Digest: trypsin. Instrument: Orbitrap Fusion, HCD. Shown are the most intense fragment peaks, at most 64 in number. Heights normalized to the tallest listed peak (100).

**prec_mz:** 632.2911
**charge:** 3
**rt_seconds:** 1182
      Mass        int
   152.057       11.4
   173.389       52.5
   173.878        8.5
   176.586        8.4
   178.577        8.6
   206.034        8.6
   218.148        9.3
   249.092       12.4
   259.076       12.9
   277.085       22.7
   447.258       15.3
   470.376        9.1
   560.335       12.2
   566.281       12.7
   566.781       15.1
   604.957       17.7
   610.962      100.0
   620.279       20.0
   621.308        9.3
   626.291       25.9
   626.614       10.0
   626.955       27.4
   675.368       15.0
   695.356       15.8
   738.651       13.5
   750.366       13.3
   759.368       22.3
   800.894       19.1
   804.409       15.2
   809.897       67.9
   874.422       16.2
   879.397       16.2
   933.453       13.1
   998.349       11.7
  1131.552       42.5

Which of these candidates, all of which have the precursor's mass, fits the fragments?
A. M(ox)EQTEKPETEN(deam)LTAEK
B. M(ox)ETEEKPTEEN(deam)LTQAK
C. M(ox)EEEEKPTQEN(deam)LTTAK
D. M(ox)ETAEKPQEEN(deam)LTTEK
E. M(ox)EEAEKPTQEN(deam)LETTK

Final answer: B, M(ox)ETEEKPTEEN(deam)LTQAK. Matched b and y ions by option: 4 for A, 12 for B, 4 for C, 4 for D and 3 for E.

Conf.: 98%
Assignments: y2 = 218.148, a2 = 249.092, b2-H2O = 259.076, b2 = 277.085, y4 = 447.258, y5 = 560.335, y10++ = 566.281, y10++ isotope = 566.781, prec-CH4SO+++ = 610.962, prec-H2O+++ = 626.291, prec-NH3+++ = 626.614, y6 = 675.368, y13-H2O++ = 750.366, y13++ = 759.368, y14-H2O++ = 800.894, y7 = 804.409, y14++ = 809.897, y15++ = 874.422, y8 = 933.453, y10 = 1131.552